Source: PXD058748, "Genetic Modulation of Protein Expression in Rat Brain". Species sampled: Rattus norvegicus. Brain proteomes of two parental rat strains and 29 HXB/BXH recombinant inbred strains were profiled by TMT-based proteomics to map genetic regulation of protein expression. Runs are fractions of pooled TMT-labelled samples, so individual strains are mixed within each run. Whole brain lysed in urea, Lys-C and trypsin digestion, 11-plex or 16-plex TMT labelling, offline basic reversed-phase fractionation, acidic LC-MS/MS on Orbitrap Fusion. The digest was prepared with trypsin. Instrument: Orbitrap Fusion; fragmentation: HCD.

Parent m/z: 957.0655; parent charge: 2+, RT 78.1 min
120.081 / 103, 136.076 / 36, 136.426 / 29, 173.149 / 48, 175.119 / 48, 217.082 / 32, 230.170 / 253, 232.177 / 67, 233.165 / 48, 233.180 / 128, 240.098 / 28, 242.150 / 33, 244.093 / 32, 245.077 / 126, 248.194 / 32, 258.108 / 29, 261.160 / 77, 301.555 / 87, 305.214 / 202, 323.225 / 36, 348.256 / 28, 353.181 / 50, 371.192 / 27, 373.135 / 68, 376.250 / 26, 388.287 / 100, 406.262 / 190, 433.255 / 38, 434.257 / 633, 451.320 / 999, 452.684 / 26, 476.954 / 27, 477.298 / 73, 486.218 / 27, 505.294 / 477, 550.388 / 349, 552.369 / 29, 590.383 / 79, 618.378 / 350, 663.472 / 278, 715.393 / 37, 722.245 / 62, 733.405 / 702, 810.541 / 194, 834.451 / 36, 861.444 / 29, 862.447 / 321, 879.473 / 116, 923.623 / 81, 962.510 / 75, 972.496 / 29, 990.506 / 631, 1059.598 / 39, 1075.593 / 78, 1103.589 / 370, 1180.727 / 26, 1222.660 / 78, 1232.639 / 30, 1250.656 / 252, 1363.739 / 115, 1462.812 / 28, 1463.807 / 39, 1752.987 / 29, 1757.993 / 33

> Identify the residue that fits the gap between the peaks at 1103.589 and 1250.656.
Delta = 147.067; match: phenylalanine (F) (residue mass 147.068).

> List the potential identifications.
(+304.21)-EALDEQLFLVK(+304.21)
Assignment confidence: firm

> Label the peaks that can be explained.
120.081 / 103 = imm. F, 136.076 / 36 = n/a, 136.426 / 29 = n/a, 173.149 / 48 = n/a, 175.119 / 48 = n/a, 217.082 / 32 = internal DE-CO, 230.170 / 253 = n/a, 232.177 / 67 = n/a, 233.165 / 48 = internal LF-CO, 233.180 / 128 = n/a, 240.098 / 28 = internal EQ-H2O, 242.150 / 33 = internal QL, 244.093 / 32 = n/a, 245.077 / 126 = internal DE, 248.194 / 32 = n/a, 258.108 / 29 = internal EQ, 261.160 / 77 = internal LF, 301.555 / 87 = n/a, 305.214 / 202 = cleaved tag, 323.225 / 36 = n/a, 348.256 / 28 = n/a, 353.181 / 50 = internal EQL-H2O, 371.192 / 27 = internal EQL, 373.135 / 68 = internal DEQ, 376.250 / 26 = n/a, 388.287 / 100 = n/a, 406.262 / 190 = a(1), 433.255 / 38 = n/a, 434.257 / 633 = b(1), 451.320 / 999 = y(1), 452.684 / 26 = n/a, 476.954 / 27 = n/a, 477.298 / 73 = a(2), 486.218 / 27 = internal LDEQ, 505.294 / 477 = b(2), 550.388 / 349 = y(2), 552.369 / 29 = n/a, 590.383 / 79 = a(3), 618.378 / 350 = b(3), 663.472 / 278 = y(3), 715.393 / 37 = b(4)-H2O, 722.245 / 62 = n/a, 733.405 / 702 = b(4), 810.541 / 194 = y(4), 834.451 / 36 = a(5), 861.444 / 29 = n/a, 862.447 / 321 = b(5), 879.473 / 116 = n/a, 923.623 / 81 = y(5), 962.510 / 75 = a(6), 972.496 / 29 = b(6)-H2O, 990.506 / 631 = b(6), 1059.598 / 39 = n/a, 1075.593 / 78 = a(7), 1103.589 / 370 = b(7), 1180.727 / 26 = y(7), 1222.660 / 78 = a(8), 1232.639 / 30 = b(8)-H2O, 1250.656 / 252 = b(8), 1363.739 / 115 = b(9), 1462.812 / 28 = b(10), 1463.807 / 39 = b(10) 13C, 1752.987 / 29 = n/a, 1757.993 / 33 = n/a

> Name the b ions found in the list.
b1, b2, b3, b4, b5, b6, b7, b8, b9 and b10.

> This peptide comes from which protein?
Janus kinase and microtubule interacting protein 2 (Jakmip2, A0A0G2JT21), residues 242 to 252.

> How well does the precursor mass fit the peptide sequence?
We calculate m/z 957.0656, so the error is -0.1 ppm.